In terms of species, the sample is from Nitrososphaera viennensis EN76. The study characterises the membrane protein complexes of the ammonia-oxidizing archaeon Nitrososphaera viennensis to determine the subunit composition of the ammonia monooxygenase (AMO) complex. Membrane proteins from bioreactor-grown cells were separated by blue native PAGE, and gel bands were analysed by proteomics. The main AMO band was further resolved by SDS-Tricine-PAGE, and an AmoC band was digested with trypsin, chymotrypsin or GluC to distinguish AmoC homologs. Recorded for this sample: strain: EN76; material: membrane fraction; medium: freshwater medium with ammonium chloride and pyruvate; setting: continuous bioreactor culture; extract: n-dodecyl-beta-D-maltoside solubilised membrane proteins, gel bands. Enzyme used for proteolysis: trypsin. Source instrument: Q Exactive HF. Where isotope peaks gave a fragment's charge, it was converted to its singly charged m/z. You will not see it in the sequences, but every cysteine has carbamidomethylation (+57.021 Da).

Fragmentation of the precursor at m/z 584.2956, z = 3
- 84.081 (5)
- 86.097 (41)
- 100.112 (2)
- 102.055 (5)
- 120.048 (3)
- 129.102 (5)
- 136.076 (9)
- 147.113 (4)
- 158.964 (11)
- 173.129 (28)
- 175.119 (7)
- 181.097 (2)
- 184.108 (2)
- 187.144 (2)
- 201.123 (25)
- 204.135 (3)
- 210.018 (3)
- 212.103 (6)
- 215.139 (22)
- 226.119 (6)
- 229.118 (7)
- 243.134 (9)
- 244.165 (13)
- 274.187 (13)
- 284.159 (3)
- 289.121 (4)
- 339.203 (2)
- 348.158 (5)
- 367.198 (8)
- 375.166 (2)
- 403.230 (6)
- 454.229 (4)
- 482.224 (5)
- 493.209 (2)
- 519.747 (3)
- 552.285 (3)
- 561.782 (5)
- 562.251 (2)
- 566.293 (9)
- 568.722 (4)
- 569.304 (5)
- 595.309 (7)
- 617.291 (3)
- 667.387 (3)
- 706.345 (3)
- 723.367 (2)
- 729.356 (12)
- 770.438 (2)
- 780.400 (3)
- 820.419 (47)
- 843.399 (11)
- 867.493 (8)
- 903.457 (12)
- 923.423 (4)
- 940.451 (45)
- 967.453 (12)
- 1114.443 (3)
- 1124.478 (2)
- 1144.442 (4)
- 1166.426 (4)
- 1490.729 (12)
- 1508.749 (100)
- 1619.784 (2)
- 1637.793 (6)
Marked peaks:
86.097 → immonium L/I
102.055 → immonium E
136.076 → immonium Y
175.119 → y1
184.108 → PN-CO internal
201.123 → VE-CO internal
212.103 → PN internal
215.139 → a2
229.118 → VE internal
243.134 → b2
274.187 → y2
375.166 → PNY internal
403.230 → y3
566.293 → y4
569.304 → PSRVE internal
706.345 → y11++
729.356 → y5
843.399 → y6
923.423 → y7-NH3
940.451 → y7
1490.729 → y12-H2O
1508.749 → y12
1619.784 → y13-H2O
1637.793 → y13
ID: IEPSRVEPNYYEVR
Probability: 99%
Mods: none
Theoretical neutral mass: 1749.8686 Da
Mass error: -2.1 ppm
Matched intensity: 59%
Bond coverage: 10 of 13
Species: Nitrososphaera viennensis
Neutral mass: 1749.865 Da